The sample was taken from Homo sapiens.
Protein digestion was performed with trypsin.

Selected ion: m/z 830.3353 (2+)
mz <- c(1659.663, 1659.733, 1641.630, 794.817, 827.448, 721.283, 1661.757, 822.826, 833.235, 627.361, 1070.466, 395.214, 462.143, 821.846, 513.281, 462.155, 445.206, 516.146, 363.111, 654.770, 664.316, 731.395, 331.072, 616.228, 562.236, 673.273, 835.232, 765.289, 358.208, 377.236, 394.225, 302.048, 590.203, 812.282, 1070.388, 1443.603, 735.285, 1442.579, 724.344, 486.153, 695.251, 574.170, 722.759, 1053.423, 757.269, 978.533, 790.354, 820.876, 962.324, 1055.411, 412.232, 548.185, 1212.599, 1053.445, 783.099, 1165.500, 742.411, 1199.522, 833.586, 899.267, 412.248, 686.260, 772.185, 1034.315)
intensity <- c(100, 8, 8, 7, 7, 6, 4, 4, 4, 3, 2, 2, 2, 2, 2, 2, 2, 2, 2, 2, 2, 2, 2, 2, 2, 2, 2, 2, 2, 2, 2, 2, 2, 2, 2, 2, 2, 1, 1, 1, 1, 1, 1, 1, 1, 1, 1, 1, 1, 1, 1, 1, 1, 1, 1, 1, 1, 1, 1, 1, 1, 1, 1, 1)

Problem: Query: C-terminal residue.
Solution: Residue: lysine (K).

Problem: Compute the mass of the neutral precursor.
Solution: 1658.656 Da. Working: subtract the proton mass 1.00728 from the m/z, then multiply by 2.

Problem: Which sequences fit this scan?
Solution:
- AFY[Phospho]QY[Phospho]SNLTQHK: confident

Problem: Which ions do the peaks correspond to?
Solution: 412.23 -> y(3), 462.14 -> b(3), 513.28 -> y(4), 590.20 -> b(4), 721.28 -> y(10) 2+, 794.82 -> y(11) 2+, 827.45 -> y(7), 833.24 -> b(5), 1034.32 -> b(7), 1053.45 -> y(8)-NH3, 1070.47 -> y(8), 1659.66 -> p